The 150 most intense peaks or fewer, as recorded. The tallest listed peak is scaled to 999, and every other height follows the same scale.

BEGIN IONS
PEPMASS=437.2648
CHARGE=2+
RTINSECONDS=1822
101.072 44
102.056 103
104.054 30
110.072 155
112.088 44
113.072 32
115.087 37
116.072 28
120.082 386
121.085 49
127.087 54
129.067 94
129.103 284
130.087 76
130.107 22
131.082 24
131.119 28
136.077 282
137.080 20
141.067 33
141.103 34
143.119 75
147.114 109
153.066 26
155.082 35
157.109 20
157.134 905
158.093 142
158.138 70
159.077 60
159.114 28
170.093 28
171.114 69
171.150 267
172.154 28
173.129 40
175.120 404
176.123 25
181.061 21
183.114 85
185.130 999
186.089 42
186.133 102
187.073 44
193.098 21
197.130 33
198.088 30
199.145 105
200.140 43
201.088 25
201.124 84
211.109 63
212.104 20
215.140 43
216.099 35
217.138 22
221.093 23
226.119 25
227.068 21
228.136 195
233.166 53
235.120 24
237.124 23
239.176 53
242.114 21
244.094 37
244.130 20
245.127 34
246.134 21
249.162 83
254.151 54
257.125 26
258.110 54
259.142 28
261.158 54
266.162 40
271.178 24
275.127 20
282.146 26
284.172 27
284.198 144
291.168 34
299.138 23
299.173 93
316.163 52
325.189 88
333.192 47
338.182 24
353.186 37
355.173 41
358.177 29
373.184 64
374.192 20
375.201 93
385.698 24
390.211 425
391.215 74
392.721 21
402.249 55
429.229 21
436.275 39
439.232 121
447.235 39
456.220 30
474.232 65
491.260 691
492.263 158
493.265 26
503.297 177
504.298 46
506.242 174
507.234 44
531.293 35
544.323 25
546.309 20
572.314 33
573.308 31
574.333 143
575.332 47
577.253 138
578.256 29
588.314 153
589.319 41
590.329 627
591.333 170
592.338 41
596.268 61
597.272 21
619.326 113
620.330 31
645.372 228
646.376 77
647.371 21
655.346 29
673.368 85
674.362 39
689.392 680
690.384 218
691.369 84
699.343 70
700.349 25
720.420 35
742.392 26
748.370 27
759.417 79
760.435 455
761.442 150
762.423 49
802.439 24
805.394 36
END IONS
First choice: IAVVTGGTR (firm)
PTMs: none
Calculated monoisotopic mass: 872.5080 Da
Precursor error: +8.1 ppm
Cleavages seen: 7 of 8
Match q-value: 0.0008
Source protein: Uncharacterized protein (CAALFM_C104460CA, Q59RC4)
Position in protein: 10-18
Precursor neutral mass: 872.515 Da
Peak assignments:
185.130  b2
157.134  a2
491.260  y5
689.392  y7
590.329  y6
760.435  y8
390.211  y4
175.120  y1
171.150  internal-VV-CO
591.333  y6 13C
492.263  y5 13C
761.442  y8 13C
284.198  b3
158.093  y1-NH3
199.145  internal-VV
186.133  b2 13C
183.114  internal-VT-H2O
201.124  internal-VT
143.119  internal-AV-CO
391.215  y4 13C
158.138  a2 13C
171.114  internal-AV
474.232  y5-NH3
373.184  y4-NH3
159.077  internal-TG
316.163  y3-NH3
333.192  y3
112.088  immonium R-NH3
592.338  y6 13C2
173.129  internal-VT-CO
216.099  internal-TGG
572.314  y6-H2O
141.067  internal-TG-H2O
573.308  y6-NH3
198.088  internal-TGG-H2O
172.154  internal-VV-CO 13C
259.142  y2-NH3
493.265  y5 13C2
176.123  y1 13C
131.082  internal-TG-CO
246.134  y5^2
157.109  y1-H2O
Likely co-fragmented peptide: LNAAIGASR [z=2] - b2 228.136, b3 299.173, y5 503.297, y6 574.333, y7 645.372, y8 759.417

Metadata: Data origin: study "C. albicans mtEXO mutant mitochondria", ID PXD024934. The origin of the sample is Candida albicans. Sample conditions: material: isolated mitochondria; extract: FASP trypsin digest. The protease used was trypsin. Tandem mass spectra were obtained on LTQ Orbitrap Elite by means of HCD fragmentation.